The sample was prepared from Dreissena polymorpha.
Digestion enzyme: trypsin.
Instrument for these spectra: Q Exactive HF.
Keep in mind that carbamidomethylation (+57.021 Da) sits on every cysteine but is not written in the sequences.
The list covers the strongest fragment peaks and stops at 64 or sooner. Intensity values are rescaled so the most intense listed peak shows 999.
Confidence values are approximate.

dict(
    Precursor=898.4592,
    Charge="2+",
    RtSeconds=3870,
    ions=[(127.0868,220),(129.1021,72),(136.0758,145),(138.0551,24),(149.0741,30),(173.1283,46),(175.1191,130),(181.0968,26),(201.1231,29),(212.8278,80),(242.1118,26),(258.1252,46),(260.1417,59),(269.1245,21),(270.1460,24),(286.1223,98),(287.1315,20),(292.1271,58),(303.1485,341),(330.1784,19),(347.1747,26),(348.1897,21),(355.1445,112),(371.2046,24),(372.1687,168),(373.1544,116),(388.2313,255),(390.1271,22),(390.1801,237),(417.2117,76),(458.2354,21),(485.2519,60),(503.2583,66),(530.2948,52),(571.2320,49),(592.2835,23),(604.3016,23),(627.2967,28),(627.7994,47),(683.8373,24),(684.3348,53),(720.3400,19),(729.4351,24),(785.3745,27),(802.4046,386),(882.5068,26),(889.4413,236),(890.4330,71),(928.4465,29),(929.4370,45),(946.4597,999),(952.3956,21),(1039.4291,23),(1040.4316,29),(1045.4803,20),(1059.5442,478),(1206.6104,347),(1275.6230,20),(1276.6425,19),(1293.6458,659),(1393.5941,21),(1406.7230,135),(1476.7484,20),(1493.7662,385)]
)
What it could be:
1. MK[Carbamyl]SISFIGSPTTDNVR [fairly high]
Mods: carbamylation on K2; Precursor error: +5.8 ppm; Explained intensity: 78%; Backbone bonds with an ion: 12 of 15; Species: Dreissena polymorpha; Order taken from the database: M1-K2, P10-T11, N14-V15
Marked peaks:
m/z 946.46: y9
m/z 1293.65: b12
m/z 1059.54: y10
m/z 802.40: y7
m/z 1493.77: y14
m/z 1206.61: y11
m/z 303.15: b2
m/z 388.23: y3
m/z 390.18: b3
m/z 889.44: y8
m/z 372.17: b3-H2O
m/z 1406.72: y13
m/z 175.12: y1
m/z 373.15: b3-NH3
m/z 286.12: b2-NH3
m/z 890.43: b8-NH3
m/z 503.26: b4
m/z 485.25: b4-H2O
m/z 173.13: int SI-CO
m/z 929.44: y9-NH3
m/z 928.45: y9-H2O
m/z 201.12: int SI
m/z 785.37: y7-NH3
m/z 242.11: int GSP
m/z 371.20: y3-NH3
m/z 604.30: y5
m/z 348.19: int ISF
m/z 1476.75: y14-NH3
m/z 1275.62: b12-H2O
m/z 330.18: int ISF-H2O
m/z 720.34: b6-NH3